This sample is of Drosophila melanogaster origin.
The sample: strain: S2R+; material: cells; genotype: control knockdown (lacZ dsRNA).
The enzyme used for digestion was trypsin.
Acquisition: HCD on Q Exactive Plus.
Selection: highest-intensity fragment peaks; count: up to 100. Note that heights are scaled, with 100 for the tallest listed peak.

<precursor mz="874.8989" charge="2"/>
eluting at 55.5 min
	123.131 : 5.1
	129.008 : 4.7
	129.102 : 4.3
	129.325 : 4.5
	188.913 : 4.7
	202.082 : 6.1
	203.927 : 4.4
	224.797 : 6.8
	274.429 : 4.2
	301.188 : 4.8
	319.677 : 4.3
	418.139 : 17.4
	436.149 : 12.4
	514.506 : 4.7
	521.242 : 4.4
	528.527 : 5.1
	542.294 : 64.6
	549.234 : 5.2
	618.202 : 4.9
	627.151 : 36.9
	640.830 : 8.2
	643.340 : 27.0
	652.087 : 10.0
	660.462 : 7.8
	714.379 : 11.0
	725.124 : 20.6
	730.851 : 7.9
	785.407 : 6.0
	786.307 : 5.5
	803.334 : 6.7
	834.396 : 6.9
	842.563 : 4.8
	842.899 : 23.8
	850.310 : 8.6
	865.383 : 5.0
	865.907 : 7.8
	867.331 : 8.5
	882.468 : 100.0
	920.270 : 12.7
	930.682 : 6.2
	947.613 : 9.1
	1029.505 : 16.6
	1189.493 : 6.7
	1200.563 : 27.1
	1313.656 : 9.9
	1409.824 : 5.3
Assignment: NSSM(ox)LGNM(ox)PAATPGSGPK
Confidence in the match: 99%
Modified residues: oxidation on M4 and oxidation on M8; Formula: C70H117N21O27S2; Bonds covered: 11 of 17; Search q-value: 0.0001; Neutral mass: 1747.783 Da; Residues the ladder does not order: N1-S2, G6-N7, P13-S15, G16-K18
Explained peaks:
129.102 y1-H2O
202.082 b2
301.188 y3
418.139 b4-H2O
436.149 b4
521.242 a5
542.294 y6
549.234 b5
643.340 y7
714.379 y8
730.851 y15++
785.407 y9
803.334 b8-CH4SO
842.899 p-CH4SO++
850.310 b8-NH3
867.331 b8
882.468 y10
1029.505 y11
1189.493 b12-H2O
1200.563 y13
1313.656 y14